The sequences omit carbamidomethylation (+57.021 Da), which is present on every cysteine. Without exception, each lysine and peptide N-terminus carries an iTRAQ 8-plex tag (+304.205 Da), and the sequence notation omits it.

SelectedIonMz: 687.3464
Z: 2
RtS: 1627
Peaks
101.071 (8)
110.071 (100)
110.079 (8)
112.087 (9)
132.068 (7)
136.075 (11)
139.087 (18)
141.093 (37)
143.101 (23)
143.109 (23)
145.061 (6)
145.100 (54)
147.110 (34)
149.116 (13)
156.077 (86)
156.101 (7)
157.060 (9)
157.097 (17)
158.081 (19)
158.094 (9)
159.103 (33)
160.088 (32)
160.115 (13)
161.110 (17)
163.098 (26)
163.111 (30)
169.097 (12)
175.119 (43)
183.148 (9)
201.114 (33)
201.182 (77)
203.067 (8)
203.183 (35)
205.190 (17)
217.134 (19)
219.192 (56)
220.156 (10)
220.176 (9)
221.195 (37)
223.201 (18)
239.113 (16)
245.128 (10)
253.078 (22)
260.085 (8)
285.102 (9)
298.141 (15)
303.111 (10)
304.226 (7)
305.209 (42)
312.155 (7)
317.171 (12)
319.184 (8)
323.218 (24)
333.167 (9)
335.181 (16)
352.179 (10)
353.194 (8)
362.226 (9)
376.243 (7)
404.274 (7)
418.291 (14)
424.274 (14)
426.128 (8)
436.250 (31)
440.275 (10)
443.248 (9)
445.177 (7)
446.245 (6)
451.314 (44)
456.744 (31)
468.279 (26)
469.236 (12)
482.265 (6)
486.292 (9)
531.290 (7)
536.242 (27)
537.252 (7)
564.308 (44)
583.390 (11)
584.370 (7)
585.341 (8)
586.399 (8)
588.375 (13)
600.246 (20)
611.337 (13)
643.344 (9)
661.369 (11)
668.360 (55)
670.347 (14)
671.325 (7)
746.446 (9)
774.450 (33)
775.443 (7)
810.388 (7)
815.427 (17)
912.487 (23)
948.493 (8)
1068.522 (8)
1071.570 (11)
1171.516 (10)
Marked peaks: 156.077 [y1+]; 303.111 [y2+]; 600.246 [y5+]; 810.388 [y7+]; 436.250 [b1+]; 564.308 [b2+]; 661.369 [b3+]; 774.450 [b4+]; 1071.570 [b7+]; 239.113 [y2-CH4SO+]; 285.102 [y2-H2O+]; 643.344 [b3-H2O+]; 101.071 [imm(Q)]; 110.071 [imm(H)]
Top hit: MQPIPAEM[Oxidation]H (0.99)
Mods: oxidation on M8
Precursor error: -0.3 ppm
Intensity explained: 21%
Backbone bonds with an ion: 6 of 8
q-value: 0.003
Source protein: UDP-N-acetylglucosamine diphosphorylase (C7M84_019157, A0A423SFM9)
Protein's organism: Penaeus vannamei
Neutral mass: 1372.678 Da
Stretches of unproven order: P5-E7

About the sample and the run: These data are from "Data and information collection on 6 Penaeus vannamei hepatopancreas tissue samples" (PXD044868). Sample from Penaeus vannamei. Sample conditions: material: hepatopancreas; treatment: white spot syndrome virus infection; time: 12 h post infection. The sample was digested using trypsin. Mass spectrometer used: Q Exactive HF.